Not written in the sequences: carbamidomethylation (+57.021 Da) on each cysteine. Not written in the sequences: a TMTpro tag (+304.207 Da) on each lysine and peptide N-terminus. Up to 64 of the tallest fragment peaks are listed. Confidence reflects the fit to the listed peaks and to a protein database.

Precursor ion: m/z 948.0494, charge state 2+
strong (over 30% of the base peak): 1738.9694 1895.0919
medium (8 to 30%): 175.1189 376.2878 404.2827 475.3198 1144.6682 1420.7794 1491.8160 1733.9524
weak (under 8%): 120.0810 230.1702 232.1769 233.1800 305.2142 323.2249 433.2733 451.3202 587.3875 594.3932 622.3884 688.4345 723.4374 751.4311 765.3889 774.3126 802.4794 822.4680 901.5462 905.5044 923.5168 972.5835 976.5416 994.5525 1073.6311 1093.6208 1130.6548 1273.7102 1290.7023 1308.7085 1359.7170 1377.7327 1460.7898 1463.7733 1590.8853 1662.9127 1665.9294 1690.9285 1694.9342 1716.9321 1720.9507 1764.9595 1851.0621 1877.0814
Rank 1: VAFEATAVNTSLLVR
Probability: 0.99
Theoretical neutral mass: 1894.0849 Da
Mass error: -0.3 ppm
Explained intensity: 64%
Backbone bonds with an ion: 11 of 14
Protein: Titin (TTN, A0A9F5I8Y1)
Residues the ladder does not order: S11-V14
Peak labels:
120.0810: immonium F
175.1189: y1
305.2142: intact tag
376.2878: a1
404.2827: b1
475.3198: b2
587.3875: y5
594.3932: a3
622.3884: b3
688.4345: y6
723.4374: a4
751.4311: b4
802.4794: y7
822.4680: b5
901.5462: y8
905.5044: b6-H2O
923.5168: b6
972.5835: y9
976.5416: b7-H2O
994.5525: b7
1073.6311: y10
1093.6208: b8
1144.6682: y11
1273.7102: y12
1290.7023: b10-H2O
1308.7085: b10
1377.7327: b11-H2O
1420.7794: y13
1491.8160: y14
1895.0919: precursor

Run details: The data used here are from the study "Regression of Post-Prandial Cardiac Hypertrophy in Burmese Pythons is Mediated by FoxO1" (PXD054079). Derived from Python bivittatus. Sample conditions: material: heart ventricle tissue; mixed: pooled feeding timepoints (TMT multiplex). The protein sample was treated with trypsin for digestion. The instrument was Q Exactive HF-X. Note that fragments of known charge are reported as if singly charged.